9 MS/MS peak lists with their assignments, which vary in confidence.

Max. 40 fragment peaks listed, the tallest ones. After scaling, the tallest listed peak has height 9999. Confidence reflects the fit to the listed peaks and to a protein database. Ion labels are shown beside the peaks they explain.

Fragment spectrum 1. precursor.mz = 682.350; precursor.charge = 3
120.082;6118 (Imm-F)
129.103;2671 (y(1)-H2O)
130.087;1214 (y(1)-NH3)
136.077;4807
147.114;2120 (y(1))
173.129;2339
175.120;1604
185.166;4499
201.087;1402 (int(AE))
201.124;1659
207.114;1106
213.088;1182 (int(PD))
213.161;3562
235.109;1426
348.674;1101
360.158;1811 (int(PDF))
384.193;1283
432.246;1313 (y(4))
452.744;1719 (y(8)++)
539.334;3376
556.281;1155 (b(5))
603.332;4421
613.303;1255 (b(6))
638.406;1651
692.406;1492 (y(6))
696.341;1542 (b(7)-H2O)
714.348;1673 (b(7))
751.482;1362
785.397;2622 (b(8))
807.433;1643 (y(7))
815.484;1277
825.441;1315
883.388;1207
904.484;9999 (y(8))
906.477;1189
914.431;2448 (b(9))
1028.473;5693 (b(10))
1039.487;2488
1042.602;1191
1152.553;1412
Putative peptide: M(+15.99)LAE(-18.01)IGTAENIPDFIEGVK
Reliability: more likely than not
Alternative assignments: M(+15.99)LAEIGT(-18.01)AENIPDFIEGVK [less likely]
These differ only in where the modification sits.
Precursor neutral mass: 2044.028 Da

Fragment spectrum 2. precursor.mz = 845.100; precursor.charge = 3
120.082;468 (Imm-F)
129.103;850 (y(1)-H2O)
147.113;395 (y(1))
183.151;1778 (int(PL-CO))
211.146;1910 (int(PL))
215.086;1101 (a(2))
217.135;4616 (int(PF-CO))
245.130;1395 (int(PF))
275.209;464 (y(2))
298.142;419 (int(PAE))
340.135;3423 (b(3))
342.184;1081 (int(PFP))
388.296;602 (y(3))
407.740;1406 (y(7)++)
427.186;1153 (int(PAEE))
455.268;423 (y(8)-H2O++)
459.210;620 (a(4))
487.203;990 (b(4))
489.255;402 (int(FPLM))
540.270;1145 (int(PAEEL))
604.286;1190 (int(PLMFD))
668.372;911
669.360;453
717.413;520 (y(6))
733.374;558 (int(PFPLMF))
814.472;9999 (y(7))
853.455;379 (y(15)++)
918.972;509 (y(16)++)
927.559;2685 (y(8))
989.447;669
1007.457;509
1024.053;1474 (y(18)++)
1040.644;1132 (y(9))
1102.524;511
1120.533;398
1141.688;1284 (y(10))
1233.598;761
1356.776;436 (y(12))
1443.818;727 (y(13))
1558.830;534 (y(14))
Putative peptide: C(+39.99)VPFPLMFDSSQTLLPAEELKK
Reliability: more likely than not
Precursor neutral mass: 2532.278 Da

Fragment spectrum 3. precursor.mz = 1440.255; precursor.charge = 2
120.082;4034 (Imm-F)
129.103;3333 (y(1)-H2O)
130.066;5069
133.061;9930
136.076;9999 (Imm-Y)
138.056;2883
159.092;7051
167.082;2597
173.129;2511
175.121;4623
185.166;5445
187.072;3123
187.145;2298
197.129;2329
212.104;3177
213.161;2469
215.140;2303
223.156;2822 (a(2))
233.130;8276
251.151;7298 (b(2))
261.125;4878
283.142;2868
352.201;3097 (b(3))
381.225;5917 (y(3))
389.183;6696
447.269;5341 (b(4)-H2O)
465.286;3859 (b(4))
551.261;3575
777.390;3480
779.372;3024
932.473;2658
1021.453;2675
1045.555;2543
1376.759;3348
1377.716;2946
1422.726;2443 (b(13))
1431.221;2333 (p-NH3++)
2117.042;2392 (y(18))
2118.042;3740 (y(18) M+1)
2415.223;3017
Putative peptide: HLTLPSLPAEESFVLEIDTEIYPHK picked at isotope +1
Reliability: highly likely
Cleavages seen: 6 of 24 | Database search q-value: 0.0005 | Precursor neutral mass: 2878.495 Da (M+1 peak)

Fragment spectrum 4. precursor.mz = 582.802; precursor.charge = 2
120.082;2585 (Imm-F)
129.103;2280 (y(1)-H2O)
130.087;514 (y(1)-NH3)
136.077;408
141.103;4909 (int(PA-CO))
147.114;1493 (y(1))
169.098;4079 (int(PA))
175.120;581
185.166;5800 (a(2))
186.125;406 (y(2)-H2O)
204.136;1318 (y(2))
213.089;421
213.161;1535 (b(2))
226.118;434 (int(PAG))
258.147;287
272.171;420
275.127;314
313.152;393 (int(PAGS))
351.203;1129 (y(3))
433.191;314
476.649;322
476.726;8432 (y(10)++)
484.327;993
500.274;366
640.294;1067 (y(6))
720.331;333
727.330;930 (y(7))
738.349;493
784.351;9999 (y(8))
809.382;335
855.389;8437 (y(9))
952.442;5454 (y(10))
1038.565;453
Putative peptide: VIPAGSS(+27.99)SSFGK
Reliability: less likely
Alternative assignments: VIPAGSSS(+27.99)SFGK [less likely]; VIPAGSSSS(+27.99)FGK [less likely]
These differ only in where the modification sits.
Precursor neutral mass: 1163.589 Da

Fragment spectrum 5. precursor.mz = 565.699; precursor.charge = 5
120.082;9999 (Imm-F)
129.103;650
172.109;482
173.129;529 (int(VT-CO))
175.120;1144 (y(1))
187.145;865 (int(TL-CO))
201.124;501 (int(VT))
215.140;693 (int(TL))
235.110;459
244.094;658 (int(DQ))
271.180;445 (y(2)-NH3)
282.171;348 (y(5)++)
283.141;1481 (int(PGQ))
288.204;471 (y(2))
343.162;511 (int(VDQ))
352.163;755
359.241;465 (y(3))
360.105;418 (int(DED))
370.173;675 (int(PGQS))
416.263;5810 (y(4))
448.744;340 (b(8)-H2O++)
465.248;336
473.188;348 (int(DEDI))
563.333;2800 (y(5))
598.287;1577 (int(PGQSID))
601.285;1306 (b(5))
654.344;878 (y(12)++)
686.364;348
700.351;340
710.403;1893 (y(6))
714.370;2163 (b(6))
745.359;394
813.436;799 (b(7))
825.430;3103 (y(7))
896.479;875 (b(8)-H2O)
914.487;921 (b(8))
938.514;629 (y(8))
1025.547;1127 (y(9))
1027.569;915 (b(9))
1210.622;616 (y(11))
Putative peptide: IKDEDIVTLVDQFPGQSIDFFGALR picked at isotope +1
Reliability: almost certain
Cleavages seen: 16 of 24 | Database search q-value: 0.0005 | Precursor neutral mass: 2823.459 Da (M+1 peak)

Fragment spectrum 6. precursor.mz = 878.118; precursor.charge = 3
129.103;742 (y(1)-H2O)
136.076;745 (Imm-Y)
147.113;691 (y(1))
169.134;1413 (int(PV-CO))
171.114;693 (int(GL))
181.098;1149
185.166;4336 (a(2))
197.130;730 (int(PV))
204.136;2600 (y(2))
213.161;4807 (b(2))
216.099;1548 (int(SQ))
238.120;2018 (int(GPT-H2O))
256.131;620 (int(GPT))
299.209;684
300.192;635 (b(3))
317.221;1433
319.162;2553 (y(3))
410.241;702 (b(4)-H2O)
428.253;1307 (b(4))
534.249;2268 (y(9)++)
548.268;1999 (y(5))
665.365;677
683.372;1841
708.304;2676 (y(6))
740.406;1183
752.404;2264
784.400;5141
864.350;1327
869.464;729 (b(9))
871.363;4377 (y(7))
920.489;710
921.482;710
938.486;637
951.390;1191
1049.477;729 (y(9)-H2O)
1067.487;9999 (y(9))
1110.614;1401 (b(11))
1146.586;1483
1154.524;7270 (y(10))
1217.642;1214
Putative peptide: VLSQPSLSGLQGPTISPVYC(+57.02)TQN(+0.98)GK
Reliability: almost certain
Cleavages seen: 13 of 24 | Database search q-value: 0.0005 | Precursor neutral mass: 2631.332 Da

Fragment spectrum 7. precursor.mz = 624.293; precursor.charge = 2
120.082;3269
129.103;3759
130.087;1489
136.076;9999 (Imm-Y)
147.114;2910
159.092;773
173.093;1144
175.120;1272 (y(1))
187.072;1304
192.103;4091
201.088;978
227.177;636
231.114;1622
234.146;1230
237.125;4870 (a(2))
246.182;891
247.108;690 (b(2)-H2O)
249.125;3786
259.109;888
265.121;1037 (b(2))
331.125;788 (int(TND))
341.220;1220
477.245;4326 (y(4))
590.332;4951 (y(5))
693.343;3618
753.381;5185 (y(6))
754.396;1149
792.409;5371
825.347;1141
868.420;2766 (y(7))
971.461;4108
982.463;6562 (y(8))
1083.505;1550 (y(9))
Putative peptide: YTNDYLSNTR picked at isotope +1
Reliability: almost certain
Cleavages seen: 7 of 9 | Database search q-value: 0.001 | Precursor neutral mass: 1246.571 Da (M+1 peak)

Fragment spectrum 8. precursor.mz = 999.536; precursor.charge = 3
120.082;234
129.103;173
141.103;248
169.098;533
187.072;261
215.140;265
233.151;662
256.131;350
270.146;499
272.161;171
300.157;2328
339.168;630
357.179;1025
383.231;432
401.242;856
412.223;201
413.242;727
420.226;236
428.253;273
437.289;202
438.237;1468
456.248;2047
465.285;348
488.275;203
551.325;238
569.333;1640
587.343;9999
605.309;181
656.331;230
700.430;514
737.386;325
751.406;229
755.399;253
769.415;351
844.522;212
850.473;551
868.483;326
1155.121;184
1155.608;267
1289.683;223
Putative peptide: none found
Precursor neutral mass: 2995.586 Da

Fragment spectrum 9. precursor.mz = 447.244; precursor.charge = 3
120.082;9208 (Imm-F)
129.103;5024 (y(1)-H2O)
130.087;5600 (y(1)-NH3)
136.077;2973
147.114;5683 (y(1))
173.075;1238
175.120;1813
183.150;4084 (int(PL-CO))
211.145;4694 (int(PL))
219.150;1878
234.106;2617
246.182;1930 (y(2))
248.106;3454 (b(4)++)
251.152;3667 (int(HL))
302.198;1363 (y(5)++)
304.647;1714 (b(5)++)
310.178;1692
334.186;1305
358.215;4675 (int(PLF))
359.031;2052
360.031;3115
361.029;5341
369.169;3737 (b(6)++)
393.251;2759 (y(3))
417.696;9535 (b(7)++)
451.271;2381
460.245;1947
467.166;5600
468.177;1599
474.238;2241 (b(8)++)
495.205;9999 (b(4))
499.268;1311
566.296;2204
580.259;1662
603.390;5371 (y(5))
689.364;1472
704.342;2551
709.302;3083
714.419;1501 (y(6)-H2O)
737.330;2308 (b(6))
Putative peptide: M(+15.99)VE(-18.01)HLEPLFVK
Reliability: more likely than not
Precursor neutral mass: 1338.710 Da

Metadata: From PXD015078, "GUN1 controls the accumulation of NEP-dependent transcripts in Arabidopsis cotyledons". The analysed material came from Arabidopsis thaliana. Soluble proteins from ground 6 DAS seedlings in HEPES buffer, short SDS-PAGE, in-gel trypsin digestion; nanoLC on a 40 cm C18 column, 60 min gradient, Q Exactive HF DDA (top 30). The protease used was trypsin.